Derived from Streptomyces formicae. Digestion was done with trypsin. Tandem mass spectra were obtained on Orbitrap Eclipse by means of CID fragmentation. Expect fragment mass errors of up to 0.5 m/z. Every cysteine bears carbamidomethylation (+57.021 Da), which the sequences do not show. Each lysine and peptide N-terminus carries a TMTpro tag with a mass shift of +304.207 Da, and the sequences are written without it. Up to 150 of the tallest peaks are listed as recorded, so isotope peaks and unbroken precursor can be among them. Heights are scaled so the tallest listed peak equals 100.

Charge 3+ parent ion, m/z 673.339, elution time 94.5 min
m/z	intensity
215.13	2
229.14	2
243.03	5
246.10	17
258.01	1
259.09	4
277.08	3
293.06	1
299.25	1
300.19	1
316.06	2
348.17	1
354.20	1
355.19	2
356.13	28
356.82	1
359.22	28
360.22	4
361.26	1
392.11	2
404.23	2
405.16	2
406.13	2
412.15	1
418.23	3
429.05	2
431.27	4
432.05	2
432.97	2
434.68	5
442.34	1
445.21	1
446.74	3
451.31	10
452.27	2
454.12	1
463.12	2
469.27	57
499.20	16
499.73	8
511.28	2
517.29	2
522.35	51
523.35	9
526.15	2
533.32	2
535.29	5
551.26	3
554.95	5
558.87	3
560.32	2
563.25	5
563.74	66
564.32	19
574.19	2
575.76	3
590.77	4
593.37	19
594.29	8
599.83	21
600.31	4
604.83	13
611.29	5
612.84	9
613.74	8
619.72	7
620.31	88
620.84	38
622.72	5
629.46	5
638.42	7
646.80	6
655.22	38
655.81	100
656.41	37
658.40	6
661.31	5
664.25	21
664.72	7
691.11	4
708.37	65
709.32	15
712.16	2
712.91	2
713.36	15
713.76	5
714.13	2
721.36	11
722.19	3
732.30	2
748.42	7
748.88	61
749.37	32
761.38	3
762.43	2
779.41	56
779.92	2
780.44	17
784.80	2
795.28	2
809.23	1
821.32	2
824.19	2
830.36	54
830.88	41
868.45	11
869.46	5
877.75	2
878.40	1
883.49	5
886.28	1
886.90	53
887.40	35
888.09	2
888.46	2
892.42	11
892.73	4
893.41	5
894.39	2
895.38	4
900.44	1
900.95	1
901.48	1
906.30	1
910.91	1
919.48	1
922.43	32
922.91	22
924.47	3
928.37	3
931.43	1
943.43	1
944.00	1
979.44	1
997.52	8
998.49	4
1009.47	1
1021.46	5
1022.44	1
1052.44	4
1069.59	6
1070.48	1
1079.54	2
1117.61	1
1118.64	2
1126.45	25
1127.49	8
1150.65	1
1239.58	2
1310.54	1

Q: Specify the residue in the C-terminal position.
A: R = arginine.

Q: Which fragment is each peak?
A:
246.10: y2 +AR
359.22: y3 +L
522.35: y4 +Y
593.37: y5 +A
708.37: y6 +D
779.41: y7 +A
892.42: y8 +L
446.74: y8 2+
1021.46: y9 +E
511.28: y9 2+
575.76: y10 2+ +E
535.29: b2 +TE
721.36: b4 +AD
868.45: b5 +F
997.52: b6 +E
499.20: b6 2+
1126.45: b7 +E
563.74: b7 2+
620.31: b8 2+ +L
655.81: b9 2+ +A
713.36: b10 2+ +D
748.88: b11 2+ +A
830.36: b12 2+ +Y
886.90: b13 2+ +L
922.43: b14 2+ +A
761.38: y7-H2O
517.29: b2-H2O
360.22: y3 13C
523.35: y4 13C
594.29: y5 13C
709.32: y6 13C
722.19: b4 13C
869.46: b5 13C
998.49: b6 13C
1022.44: y9 13C
1127.49: b7 13C

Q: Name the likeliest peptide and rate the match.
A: TEADFEELADAYLAR (prob. 0.99)

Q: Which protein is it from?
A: Adenine deaminase (KY5_2662c, A0A291Q7C1), residues 65 to 79.

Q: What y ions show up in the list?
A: y2, y3, y4, y5, y6, y7, y8, y9 and y10.